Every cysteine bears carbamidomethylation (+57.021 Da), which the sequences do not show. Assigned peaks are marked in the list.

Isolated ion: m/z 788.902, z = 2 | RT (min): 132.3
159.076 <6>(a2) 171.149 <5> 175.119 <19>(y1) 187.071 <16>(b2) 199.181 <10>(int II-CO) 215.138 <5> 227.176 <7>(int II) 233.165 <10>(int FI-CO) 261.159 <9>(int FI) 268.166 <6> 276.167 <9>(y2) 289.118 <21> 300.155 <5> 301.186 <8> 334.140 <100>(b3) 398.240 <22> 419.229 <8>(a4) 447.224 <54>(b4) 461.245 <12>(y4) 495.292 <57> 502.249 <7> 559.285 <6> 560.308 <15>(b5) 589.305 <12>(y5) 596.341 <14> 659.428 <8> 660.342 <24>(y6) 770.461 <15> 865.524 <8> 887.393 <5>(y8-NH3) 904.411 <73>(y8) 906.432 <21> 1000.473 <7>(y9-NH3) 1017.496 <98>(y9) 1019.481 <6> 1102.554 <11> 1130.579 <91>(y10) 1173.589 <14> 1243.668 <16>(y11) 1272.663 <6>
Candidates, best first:
* DAFIILDEAQNATR: 0.99
PTMs: none | Formula: C68H109N19O24 | Calculated monoisotopic mass: 1575.7893 Da | Explained intensity: 71% | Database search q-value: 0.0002 | Measured neutral mass: 1575.789 Da | Residues the ladder does not order: D1-A2, D7-E8, N11-A12

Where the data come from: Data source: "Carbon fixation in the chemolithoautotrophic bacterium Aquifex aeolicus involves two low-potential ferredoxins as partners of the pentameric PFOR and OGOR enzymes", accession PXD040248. Species of origin: Aquifex aeolicus. Experimental condition: strain: VF5; material: cells; medium: SME mineral medium with thiosulfate under H2/CO2; time: late exponential phase; extract: total protein extract (5% SDS), S-Trap digestion. The digesting enzyme was trypsin. The instrument in this experiment was Q Exactive; ions were fragmented by HCD.